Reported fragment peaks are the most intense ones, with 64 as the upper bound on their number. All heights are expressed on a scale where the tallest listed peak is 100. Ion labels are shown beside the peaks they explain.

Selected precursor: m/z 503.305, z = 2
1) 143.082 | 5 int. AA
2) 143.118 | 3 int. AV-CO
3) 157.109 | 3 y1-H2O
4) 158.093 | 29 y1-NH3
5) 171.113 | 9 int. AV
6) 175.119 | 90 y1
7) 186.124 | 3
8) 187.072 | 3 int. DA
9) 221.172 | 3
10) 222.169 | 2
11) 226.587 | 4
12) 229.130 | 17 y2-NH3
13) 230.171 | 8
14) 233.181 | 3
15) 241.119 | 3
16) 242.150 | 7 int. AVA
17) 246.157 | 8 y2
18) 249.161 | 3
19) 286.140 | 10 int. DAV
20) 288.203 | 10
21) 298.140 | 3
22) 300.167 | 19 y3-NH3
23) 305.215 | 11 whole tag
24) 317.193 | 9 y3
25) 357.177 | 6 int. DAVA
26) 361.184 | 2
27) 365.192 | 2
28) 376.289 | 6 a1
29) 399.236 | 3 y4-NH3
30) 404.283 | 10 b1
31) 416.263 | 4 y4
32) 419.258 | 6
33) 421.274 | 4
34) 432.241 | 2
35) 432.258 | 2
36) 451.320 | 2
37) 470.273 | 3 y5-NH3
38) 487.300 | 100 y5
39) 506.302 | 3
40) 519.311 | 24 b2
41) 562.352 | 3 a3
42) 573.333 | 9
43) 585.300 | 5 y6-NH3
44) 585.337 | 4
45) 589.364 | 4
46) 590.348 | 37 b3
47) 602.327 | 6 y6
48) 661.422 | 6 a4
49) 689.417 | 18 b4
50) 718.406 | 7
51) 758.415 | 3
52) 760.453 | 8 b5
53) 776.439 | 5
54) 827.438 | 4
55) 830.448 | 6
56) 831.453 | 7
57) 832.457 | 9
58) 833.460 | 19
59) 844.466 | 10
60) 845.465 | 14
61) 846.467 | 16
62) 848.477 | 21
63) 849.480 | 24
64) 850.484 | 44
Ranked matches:
#1 (tmtpro)-VDAVAAR 98%
Molecular formula: C37[13C]7H77N11[15N]2O13; Theoretical neutral mass: 1004.5939 Da; Intensity explained: 63%; Bonds covered: 6 of 6; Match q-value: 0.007; Neutral mass: 1004.595 Da

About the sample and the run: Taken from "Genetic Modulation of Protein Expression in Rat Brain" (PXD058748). Sample origin: Rattus norvegicus. Recorded for this sample: material: whole brain. Proteins were cut into peptides with trypsin. Instrument: Orbitrap Fusion; fragmentation: HCD.